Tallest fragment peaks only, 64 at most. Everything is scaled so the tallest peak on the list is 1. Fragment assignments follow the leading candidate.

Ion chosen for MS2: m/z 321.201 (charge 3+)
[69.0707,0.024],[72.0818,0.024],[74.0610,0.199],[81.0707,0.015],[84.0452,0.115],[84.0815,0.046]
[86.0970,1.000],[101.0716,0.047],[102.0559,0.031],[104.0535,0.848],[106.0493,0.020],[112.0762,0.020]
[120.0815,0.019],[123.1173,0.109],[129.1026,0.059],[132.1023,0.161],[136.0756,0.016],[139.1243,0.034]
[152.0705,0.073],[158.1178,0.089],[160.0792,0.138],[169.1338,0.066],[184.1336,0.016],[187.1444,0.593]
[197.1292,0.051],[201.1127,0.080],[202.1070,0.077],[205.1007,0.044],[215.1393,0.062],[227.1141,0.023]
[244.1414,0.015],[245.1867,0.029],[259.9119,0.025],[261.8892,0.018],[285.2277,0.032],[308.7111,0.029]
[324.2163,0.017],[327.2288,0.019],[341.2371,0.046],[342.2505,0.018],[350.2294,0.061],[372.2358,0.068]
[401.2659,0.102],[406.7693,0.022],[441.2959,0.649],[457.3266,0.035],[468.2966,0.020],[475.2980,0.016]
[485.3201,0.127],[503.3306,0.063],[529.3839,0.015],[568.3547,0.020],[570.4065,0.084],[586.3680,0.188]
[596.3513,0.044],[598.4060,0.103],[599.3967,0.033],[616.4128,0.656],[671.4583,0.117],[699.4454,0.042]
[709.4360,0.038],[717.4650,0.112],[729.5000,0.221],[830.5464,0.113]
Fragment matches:
m/z 86.0970: imm(L/I)
m/z 104.0535: imm(M)
m/z 616.4128: y5
m/z 187.1444: y3++
m/z 729.5000: y6
m/z 74.0610: y1++
m/z 598.4060: y5-H2O
m/z 129.1026: y1-H2O
m/z 84.0815: imm(K-NH3)
m/z 205.1007: a2
m/z 308.7111: y5++
m/z 529.3839: y4
m/z 244.1414: internal-SR
Top candidate: TMLSRLLK, probability 90%
Molecular formula: C42H80N12O11S; Share of listed intensity explained: 52%; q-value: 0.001

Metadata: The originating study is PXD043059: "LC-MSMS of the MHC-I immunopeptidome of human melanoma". Sampled organism(s): Homo sapiens. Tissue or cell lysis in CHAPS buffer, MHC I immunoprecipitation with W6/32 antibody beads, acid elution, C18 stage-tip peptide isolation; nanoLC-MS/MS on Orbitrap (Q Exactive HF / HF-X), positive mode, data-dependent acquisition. Recorded for this sample: extract: MHC class I immunoprecipitated peptides. Prep note: protease digestion skipped.